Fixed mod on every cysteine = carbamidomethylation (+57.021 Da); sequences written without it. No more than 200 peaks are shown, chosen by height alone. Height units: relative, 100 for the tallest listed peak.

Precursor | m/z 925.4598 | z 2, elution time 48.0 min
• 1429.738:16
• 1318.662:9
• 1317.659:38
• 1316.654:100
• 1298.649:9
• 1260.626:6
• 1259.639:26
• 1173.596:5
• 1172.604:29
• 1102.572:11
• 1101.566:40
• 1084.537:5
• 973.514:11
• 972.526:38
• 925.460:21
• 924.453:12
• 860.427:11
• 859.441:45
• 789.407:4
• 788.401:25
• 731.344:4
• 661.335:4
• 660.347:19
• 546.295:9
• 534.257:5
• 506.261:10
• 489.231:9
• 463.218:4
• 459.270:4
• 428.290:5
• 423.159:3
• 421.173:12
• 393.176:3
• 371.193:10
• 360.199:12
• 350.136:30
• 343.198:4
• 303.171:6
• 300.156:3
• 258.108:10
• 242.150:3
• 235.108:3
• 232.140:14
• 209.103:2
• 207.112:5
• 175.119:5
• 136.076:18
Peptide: YADALGSAELAQNSVQGR, probability 99%
PTMs: none
Monoisotopic mass: 1848.8966 Da
Matched intensity: 88%
Bonds covered: 16 of 17
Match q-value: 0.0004
Neutral mass: 1848.905 Da
Ion assignments: [(1316.654, "y13"), (859.441, "y8"), (1101.566, "y10"), (972.526, "y9"), (1317.659, "y13+i"), (350.136, "b3"), (1172.604, "y11"), (1259.639, "y12"), (788.401, "y7"), (925.460, "precursor^2"), (660.347, "y6"), (136.076, "imm Y"), (1429.738, "y14"), (232.140, "y2"), (360.199, "y3"), (421.173, "b4"), (1102.572, "y10+i"), (371.193, "internal ADAL"), (506.261, "a5"), (258.108, "internal ADA"), (546.295, "y5"), (1318.662, "y13+2i"), (1298.649, "y13-H2O"), (534.257, "b5"), (207.112, "a2"), (1084.537, "y10-NH3"), (175.119, "y1"), (731.344, "b8-H2O"), (789.407, "y7+i"), (459.270, "y4"), (300.156, "internal DAL"), (393.176, "a4"), (235.108, "b2"), (242.150, "internal ALG")]

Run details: Proteins were cut into peptides with trypsin. The peptide ions were fragmented by HCD; the mass spectrometer was Q Exactive.